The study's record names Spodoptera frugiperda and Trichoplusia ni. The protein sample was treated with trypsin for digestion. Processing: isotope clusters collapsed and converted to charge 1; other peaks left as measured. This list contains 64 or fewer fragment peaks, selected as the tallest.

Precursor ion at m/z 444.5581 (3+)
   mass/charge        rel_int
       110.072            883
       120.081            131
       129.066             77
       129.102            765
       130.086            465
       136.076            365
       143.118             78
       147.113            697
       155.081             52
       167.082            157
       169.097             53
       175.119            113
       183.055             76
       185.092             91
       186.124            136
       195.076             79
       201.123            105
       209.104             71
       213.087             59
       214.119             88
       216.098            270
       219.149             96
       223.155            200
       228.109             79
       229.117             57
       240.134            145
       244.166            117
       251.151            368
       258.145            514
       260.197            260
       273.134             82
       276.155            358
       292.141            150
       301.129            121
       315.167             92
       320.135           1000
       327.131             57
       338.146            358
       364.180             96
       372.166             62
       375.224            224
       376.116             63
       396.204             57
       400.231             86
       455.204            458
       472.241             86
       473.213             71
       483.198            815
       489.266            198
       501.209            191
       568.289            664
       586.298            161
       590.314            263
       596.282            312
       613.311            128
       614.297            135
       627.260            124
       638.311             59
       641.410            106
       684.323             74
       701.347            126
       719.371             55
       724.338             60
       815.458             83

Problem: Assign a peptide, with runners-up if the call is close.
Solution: EAHYLQTNVEK (confidence 99%)

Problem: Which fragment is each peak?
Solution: 110.07 (H immonium) | 129.10 (y1-H2O) | 130.09 (y1-NH3) | 136.08 (Y immonium) | 147.11 (y1) | 186.12 (int. NV-CO) | 201.12 (int. VE-CO) | 209.10 (int. AH) | 214.12 (int. NV) | 216.10 (int. TN) | 229.12 (int. VE) | 258.15 (y2-H2O) | 273.13 (int. HY-CO) | 276.16 (y2) | 301.13 (int. HY) | 315.17 (int. TNV) | 320.14 (b3-H2O) | 338.15 (b3) | 372.17 (int. AHY) | 375.22 (y3) | 472.24 (y4-NH3) | 473.21 (a4) | 483.20 (b4-H2O) | 489.27 (y4) | 501.21 (b4) | 586.30 (a5) | 590.31 (y5) | 596.28 (b5-H2O) | 614.30 (b5) | 701.35 (y6-NH3) | 724.34 (b6-H2O)

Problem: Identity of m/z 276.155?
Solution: m/z 276.155 corresponds to y2, i.e. the last 2 residues (EK), charge 1+.

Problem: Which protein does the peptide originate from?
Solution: Activator of basal transcription 1 (SFRICE_000139, A0A2H1W8Q7, Spodoptera frugiperda), residues 167 to 177 (other genes whose proteins hold it: 1).